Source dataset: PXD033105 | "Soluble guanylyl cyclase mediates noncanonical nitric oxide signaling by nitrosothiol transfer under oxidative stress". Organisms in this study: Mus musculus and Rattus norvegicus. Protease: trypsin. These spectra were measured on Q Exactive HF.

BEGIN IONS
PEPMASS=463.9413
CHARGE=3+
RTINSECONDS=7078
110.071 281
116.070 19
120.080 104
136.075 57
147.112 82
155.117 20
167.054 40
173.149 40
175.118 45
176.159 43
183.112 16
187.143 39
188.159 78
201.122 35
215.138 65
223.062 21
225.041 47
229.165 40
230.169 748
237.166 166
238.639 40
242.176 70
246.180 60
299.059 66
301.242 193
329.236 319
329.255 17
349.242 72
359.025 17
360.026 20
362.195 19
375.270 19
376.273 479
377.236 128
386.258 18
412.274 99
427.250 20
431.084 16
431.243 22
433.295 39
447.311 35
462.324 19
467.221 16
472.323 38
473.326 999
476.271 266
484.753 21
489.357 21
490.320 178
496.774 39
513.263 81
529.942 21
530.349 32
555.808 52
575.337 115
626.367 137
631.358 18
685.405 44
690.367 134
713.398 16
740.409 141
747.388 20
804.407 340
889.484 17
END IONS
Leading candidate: (+229.16)-VM(+15.99)VDNIPK(+229.16), 99%
Modifications: a TMT 6/10/11-plex tag on the N-terminus, oxidation on M2 and a TMT 6/10/11-plex tag on K8
Molecular formula: C56[13C]8H110N12[15N]2O17S
Calculated mass: 1388.8103 Da
Explained intensity: 63%
Observed mass: 1388.802 Da
Order not shown by the fragments: none
Fragment assignments: intact tag = 230.169 | y2²⁺ = 237.166 | a1 = 301.242 | b1 = 329.236 | y1 = 376.273 | b2-CH4SO = 412.274 | y2 = 473.326 | b2 = 476.271 | b3 = 575.337 | b4-CH4SO = 626.367 | b4 = 690.367 | b5-CH4SO = 740.409 | b5 = 804.407